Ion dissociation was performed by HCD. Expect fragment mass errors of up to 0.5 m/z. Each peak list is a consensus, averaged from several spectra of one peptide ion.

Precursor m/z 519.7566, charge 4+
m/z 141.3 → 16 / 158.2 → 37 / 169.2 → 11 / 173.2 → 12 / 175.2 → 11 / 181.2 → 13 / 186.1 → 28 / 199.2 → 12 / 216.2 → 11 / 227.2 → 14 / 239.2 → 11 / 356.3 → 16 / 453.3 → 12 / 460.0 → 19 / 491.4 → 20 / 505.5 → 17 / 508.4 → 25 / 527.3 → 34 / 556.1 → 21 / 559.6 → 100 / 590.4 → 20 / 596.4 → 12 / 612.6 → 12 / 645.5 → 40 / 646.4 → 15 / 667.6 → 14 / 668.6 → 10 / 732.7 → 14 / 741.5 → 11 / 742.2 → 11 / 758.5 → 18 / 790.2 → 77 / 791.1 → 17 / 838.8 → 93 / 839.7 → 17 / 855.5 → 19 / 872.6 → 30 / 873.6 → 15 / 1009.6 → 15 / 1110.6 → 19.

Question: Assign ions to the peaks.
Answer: y1 +R = 175.2, y2 2+ +W = 181.2, y3 +F = 508.4, y4 +H = 645.5, y5 +I = 758.5, y6 +N = 872.6, y7 +H = 1009.6, y7 2+ = 505.5, y8 +T = 1110.6, y8 2+ = 556.1, y9 2+ +I = 612.6, y12 2+ +PEE = 790.2, y12 3+ = 527.3, y13 2+ +P = 838.8, y13 3+ = 559.6, b2 +NA = 186.1, y3-NH3 = 491.4, y6-NH3 = 855.5, y11-H2O 2+ = 732.7, b2-NH3 = 169.2, a2 = 158.2, y11 2+ or y5-NH3 = 741.5, y4 isotope = 646.4, y6 isotope = 873.6

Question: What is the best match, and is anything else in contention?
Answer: NASQPPEEITHNIHFWR [0.99]